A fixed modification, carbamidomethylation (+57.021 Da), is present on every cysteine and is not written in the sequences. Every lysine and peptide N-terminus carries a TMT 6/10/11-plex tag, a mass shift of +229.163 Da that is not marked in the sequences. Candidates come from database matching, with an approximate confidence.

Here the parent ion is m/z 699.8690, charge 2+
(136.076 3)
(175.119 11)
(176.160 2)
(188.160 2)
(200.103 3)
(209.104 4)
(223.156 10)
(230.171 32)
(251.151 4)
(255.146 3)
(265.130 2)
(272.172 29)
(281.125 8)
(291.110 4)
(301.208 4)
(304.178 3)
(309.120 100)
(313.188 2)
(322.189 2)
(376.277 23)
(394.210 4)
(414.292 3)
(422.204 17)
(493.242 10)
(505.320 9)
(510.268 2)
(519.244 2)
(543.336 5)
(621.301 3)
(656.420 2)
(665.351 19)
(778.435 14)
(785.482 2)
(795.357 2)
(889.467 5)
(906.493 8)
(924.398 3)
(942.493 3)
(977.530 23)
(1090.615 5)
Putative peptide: CEFEEVK 75%; alternatively NEINSTSTFR via the M+1 peak 10%
The evidence is split between these peptides.
Neutral mass: 1397.723 Da
Peak labels under the best match: 230.171 [tag ion]; 376.277 [y1]; 519.244 [b2]; 795.357 [b4]; 924.398 [b5]

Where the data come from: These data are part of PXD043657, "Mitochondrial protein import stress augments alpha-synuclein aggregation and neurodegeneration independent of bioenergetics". Material from Mus musculus was analysed. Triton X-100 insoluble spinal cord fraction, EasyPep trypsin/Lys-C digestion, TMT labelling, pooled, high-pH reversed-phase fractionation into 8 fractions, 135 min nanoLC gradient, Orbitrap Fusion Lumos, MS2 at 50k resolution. The sample: material: spinal cord, Triton X-100 insoluble fraction; extract: 0.5% Triton X-100 insoluble fraction. The digest was prepared with trypsin. Instrument for these spectra: Orbitrap Fusion Lumos.